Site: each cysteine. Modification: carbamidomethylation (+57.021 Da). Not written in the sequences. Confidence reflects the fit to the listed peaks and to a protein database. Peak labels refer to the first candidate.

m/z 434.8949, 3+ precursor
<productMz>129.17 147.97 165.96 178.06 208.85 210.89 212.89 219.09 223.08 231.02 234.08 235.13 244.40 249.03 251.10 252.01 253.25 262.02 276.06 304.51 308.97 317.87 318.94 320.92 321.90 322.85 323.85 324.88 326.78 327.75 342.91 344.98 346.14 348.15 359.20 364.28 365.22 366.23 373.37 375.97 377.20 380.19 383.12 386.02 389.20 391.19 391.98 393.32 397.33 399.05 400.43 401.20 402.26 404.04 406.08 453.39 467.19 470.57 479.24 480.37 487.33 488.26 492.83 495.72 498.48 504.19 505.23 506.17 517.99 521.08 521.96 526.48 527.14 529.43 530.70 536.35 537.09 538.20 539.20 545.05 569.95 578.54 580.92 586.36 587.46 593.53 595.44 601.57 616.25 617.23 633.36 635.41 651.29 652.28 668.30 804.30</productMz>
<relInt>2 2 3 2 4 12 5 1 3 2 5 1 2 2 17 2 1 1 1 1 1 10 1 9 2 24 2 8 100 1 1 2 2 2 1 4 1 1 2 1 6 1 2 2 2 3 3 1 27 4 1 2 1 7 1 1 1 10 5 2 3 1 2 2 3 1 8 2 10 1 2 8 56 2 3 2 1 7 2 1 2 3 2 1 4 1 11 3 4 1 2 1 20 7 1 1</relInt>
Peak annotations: 147.97 [y1+] | 377.20 [y3+] | 505.23 [y4+] | 326.78 [y5++] | 470.57 [y8++] | 527.14 [y9++] | 595.44 [y10++] | 397.33 [y10+++] | 251.10 [b2+] | 364.28 [b3+] | 479.24 [b4+] | 651.29 [b6+] | 487.33 [y4-H2O+] | 517.99 [y9-H2O++] | 223.08 [a2+] | 317.87 [y5-H2O++ or b6-NH3++] | 480.37 [b4+ isotope] | 488.26 [y4-H2O+ isotope] | 506.17 [y4+ isotope]
Match: LHLDGDFKKTE, 99%
Modified residues: none
Formula: C58H91N15O19
Monoisotopic mass: 1301.6616 Da
Mass error: +1.0 ppm
Bonds covered: 8 of 10
Precursor neutral mass: 1301.663 Da
Residues the ladder does not order: G5-D6, K9-T10

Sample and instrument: The sample originates from Schizosaccharomyces pombe OY26. Sample conditions: strain: oy26; material: whole cell lysate; extract: in-gel digest with GluC. Proteins were digested with Glu-C. MS/MS on LTQ Orbitrap Elite, fragmentation by CID. Expect fragment mass errors of up to 0.5 m/z.